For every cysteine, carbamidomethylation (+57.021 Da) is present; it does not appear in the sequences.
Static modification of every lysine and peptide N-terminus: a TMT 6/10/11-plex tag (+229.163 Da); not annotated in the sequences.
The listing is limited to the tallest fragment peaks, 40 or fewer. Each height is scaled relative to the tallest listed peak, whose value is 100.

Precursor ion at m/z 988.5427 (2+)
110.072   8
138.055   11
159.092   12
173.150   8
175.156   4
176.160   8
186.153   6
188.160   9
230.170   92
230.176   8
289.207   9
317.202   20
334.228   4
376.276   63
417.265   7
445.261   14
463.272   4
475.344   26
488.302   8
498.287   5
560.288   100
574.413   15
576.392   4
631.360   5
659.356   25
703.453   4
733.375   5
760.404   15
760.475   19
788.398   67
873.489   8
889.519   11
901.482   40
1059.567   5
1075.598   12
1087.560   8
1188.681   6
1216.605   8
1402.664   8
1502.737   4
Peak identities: imm(W) (159.092) | tag ion (230.170) | a1 (289.207) | b1 (317.202) | y1 (376.276) | a2 (417.265) | b2 (445.261) | y2 (475.344) | b3 (560.288) | y3 (574.413) | a4 (631.360) | b4 (659.356) | y4 (703.453) | a5 (760.404) | y5 (760.475) | b5 (788.398) | a6 (873.489) | y6 (889.519) | b6 (901.482) | a7 (1059.567) | y7 (1075.598) | b7 (1087.560) | y8 (1188.681) | b8 (1216.605) | b10 (1402.664)
Proposed peptide: SQDVELWEGEVVK
Confidence in the match: 99%
Molecular formula: C83[13C]8H144N18[15N]2O28 | Theoretical neutral mass: 1975.0668 Da | Error: +2.0 ppm | Explained intensity: 86% | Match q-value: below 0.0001 | Source protein: LIM domain and actin-binding protein 1 (LIMA1, Q9UHB6) | Taxon: Homo sapiens | Precursor neutral mass: 1975.071 Da

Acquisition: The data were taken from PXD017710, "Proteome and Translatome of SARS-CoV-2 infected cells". Taxon: Homo sapiens. Protease: trypsin. Setup: Q Exactive HF, HCD.